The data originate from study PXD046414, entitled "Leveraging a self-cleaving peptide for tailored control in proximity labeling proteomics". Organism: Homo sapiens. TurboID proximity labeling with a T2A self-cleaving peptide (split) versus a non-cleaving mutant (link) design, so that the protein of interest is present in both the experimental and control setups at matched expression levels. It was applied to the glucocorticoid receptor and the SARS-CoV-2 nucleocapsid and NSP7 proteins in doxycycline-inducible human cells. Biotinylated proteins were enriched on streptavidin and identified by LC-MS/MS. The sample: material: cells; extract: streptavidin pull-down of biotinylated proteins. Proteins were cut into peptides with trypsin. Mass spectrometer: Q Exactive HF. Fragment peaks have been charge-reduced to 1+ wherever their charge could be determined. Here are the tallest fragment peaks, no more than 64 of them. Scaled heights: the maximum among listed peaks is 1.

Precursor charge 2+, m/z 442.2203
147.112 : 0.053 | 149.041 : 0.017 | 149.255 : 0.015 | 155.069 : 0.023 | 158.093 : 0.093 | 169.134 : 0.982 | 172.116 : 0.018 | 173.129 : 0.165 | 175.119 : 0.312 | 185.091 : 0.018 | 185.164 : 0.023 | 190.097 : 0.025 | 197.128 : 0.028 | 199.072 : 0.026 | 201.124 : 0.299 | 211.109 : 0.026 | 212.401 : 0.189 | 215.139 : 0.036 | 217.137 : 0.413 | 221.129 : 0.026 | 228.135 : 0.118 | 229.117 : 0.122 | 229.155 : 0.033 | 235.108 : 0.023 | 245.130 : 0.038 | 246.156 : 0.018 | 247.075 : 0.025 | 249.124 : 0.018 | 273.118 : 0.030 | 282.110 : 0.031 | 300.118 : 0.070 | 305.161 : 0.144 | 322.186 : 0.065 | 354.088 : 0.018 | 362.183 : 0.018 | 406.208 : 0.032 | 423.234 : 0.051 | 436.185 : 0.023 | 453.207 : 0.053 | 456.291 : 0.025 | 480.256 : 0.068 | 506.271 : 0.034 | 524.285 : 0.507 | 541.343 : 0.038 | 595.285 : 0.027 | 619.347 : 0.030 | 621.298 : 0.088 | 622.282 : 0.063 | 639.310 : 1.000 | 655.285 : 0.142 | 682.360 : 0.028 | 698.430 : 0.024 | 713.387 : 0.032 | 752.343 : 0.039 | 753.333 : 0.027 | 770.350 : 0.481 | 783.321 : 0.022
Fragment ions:
ion	m/z
y5+	639.310
y4+	524.285
y6+	770.350
a2+	217.137
y1+	175.119
y2-NH3+	305.161
y1-NH3+	158.093
y5-H2O+	621.298
y2+	322.186
y5-NH3+	622.282
y3+	423.234
y6-H2O+	752.343
b2+	245.130
y4-H2O+	506.271
y3-NH3+	406.208
internal-TF-CO	221.129
internal-MD	247.075
internal-TF	249.124
Proposed peptide: LMDTTFR (very strong, 99%)
Mods: none; Chemical formula: C38H62N10O12S; Precursor mass error: -1.0 ppm; Bond coverage: 6 of 6; Source protein: Pyruvate carboxylase, mitochondrial (PC, P11498); Protein's organism: Homo sapiens; Specificity: one end was not made by the enzyme